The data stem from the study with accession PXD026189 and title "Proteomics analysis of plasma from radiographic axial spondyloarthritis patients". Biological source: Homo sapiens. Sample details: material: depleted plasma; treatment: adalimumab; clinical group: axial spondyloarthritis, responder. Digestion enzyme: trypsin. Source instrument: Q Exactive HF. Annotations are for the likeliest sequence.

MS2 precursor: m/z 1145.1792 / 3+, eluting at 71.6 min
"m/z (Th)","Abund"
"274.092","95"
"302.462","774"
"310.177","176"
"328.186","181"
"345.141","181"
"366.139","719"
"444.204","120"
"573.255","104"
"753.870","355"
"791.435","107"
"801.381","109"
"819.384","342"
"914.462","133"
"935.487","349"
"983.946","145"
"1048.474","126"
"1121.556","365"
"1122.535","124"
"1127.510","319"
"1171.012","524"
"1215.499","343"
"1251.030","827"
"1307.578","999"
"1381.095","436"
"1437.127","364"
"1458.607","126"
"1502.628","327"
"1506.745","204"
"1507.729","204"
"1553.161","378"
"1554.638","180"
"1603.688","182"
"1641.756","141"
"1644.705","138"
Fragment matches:
m/z 791.435: y7
m/z 935.487: y9
m/z 1121.556: y11
m/z 1506.745: y14
m/z 753.870: y14^2+
m/z 983.946: y18^2+
m/z 1048.474: y19^2+
m/z 1127.510: y21^2+
m/z 1171.012: y22^2+
m/z 1251.030: y23^2+
m/z 1307.578: y24^2+
m/z 1381.095: y25^2+
m/z 1502.628: y27^2+
m/z 1553.161: y28^2+
m/z 328.186: b3
m/z 819.384: b7
m/z 310.177: b3-H2O
m/z 801.381: b7-H2O
m/z 914.462: b8-H2O
m/z 345.141: internal TDQ
m/z 444.204: internal VTDQ
Sequence: EVVTDQFLC(+57.02)SGTQ(+0.98)EDESPC(+57.02)KGESGGAVFLER with an M+1 precursor - good
Chemical formula: C143H222N38O56S2 | Calculated mass: 3431.5133 Da | Intensity explained: 66% | From protein: Complement C2 (C2, P06681) | Position in protein: 657-687 | Order taken from the database: E1-V3, D5-Q6, G11-T12, E14-S17, P18-K20, G21-E22, S23-G24, G25-R31